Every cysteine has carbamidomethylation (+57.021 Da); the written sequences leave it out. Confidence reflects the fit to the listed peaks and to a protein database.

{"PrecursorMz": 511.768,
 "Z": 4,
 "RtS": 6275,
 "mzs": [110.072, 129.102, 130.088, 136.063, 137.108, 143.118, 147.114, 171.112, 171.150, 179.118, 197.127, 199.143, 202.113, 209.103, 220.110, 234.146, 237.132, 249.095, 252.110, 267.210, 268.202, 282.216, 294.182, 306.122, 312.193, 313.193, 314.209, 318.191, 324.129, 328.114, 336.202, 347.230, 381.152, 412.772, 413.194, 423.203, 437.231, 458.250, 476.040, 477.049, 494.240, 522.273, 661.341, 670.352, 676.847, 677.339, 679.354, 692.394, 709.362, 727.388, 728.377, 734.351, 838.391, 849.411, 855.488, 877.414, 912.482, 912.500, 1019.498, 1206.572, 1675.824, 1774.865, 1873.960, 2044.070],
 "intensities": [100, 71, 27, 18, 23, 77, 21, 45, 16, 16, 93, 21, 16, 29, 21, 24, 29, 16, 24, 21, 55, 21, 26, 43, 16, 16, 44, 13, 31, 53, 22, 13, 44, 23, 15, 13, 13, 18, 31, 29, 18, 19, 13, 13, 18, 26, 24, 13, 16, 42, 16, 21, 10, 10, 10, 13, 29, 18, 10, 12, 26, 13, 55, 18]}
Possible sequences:
  AVVVHADPDDLGKGGHELSK: near certain
Molecular formula: C88H142N26O30
Calculated mass: 2043.0385 Da
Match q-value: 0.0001
Precursor neutral mass: 2043.043 Da
Marked peaks: 147.114 is y1, 234.146 is y2, 347.230 is y3, 670.352 is y6, 727.388 is y7, 912.482 is y9, 676.847 is y13(2+), 734.351 is y14(2+), 1675.824 is y16, 838.391 is y16(2+), 1774.865 is y17, 1873.960 is y18, 171.112 is b2, 1019.498 is b10, 849.411 is b17(2+), 129.102 is y1-18, 130.088 is y1-17, 709.362 is y7-18, 679.354 is b14-17(2+), 143.118 is a2, 252.110 is int. GGH, 324.129 is int. HAD, 328.114 is int. DPD, 336.202 is int. VVH, 381.152 is int. GGHE, 423.203 is int. VHAD, 110.072 is H immonium

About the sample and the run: Recorded for this sample: organism: Physcomitrella patens. The digest was prepared with trypsin. The instrument was TripleTOF 5600.